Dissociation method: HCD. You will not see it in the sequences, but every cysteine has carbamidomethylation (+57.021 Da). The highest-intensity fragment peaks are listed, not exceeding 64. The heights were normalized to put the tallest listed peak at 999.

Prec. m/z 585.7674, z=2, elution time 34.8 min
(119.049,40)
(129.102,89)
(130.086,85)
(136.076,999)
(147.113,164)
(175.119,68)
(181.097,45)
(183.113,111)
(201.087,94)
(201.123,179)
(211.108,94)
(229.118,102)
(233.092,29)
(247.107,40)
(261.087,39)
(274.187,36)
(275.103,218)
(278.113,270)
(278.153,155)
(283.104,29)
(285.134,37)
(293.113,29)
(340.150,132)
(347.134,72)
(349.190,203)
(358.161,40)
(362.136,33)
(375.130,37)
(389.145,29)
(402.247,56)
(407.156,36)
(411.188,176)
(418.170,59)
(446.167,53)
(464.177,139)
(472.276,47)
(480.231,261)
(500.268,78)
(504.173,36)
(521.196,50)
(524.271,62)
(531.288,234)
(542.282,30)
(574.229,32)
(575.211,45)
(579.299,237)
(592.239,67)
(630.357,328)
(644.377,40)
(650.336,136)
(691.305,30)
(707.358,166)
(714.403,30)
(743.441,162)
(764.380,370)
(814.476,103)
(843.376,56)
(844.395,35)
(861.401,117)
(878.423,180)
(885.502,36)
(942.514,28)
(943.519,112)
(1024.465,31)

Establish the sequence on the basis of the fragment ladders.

The precursor is at m/z 585.7674, its charge is 2+, and its neutral mass is 1169.520 Da.

y series, read from the C-terminus, beginning at water plus a proton (19.018):
y1 147.113: +128.095 = K
y2 278.153: +131.040 = M
y3 349.190: +71.037 = A
y4 480.231: +131.041 = M
y5 579.299: +99.068 = V
y6 650.336: +71.037 = A
y7 707.358: +57.022 = G
y8 764.380: +57.022 = G
y9 878.423: +114.043 = N
From the last y ion up to MH+: 292.10 = a gap (could be E + Y, in either order)

b ions, from the N-terminus, starting at a proton (1.007):
b2 293.113: +292.106 = a gap (could be E + Y, in either order)
b3 407.156: +114.043 = N
b4 464.177: +57.021 = G
b5 521.196: +57.019 = G
b6 592.239: +71.043 = A
b7 691.305: +99.066 = V

These steps get as far as [292.106]NGGAVMAMK, leaving the gaps open.

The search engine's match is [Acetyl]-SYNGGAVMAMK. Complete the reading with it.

- [Acetyl]-SY: calculated 292.106, observed 292.106
Whole peptide: calculated 1169.521 Da, measured 1169.520.

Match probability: 99%
What each peak is: y(1)-H2O 129.102, y(1)-NH3 130.086, imm Y 136.076, y(1) 147.113, b(2)-H2O 275.103, int YN 278.113, y(2) 278.153, b(2) 293.113, y(3) 349.190, b(3)-H2O 389.145, b(3) 407.156, b(4)-H2O 446.167, b(4) 464.177, y(4) 480.231, b(5)-NH3 504.173, b(5) 521.196, b(6)-H2O 574.229, b(6)-NH3 575.211, y(5) 579.299, b(6) 592.239, y(6) 650.336, b(7) 691.305, y(7) 707.358, y(8) 764.380, y(9)-NH3 861.401, y(9) 878.423, y(10)-NH3 1024.465